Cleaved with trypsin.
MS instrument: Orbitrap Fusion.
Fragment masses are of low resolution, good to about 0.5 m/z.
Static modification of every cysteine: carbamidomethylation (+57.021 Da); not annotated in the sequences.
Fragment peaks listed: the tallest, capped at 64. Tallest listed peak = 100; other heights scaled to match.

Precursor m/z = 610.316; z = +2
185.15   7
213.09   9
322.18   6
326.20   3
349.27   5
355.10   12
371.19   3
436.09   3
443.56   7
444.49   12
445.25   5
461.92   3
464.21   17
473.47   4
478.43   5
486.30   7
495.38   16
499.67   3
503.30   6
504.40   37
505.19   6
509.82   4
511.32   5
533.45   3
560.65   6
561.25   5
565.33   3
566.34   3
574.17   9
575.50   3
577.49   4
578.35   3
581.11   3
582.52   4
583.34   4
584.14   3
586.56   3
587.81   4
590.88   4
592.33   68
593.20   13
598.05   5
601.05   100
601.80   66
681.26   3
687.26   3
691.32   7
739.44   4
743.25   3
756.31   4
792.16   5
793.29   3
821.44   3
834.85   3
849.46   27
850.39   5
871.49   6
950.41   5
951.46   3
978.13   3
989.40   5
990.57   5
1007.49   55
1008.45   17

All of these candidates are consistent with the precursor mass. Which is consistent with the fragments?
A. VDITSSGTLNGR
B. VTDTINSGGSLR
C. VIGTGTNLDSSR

C. Matched b and y ions per candidate: 2 for A, 2 for B and 14 for C.

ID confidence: confident
Peaks accounted for: y3 349.27; y4 464.21; y6 691.32; y8 849.46; y9 950.41; y10 1007.49; y10++ 504.40; b2 213.09; b4 371.19; b9 871.49; y10-H2O 989.40; y10-H2O++ 495.38; b6-H2O 511.32; b8-NH3 739.44; a2 185.15; p-H2O++ 601.05; y8 isotope 850.39; y9 isotope 951.46; y10 isotope 1008.45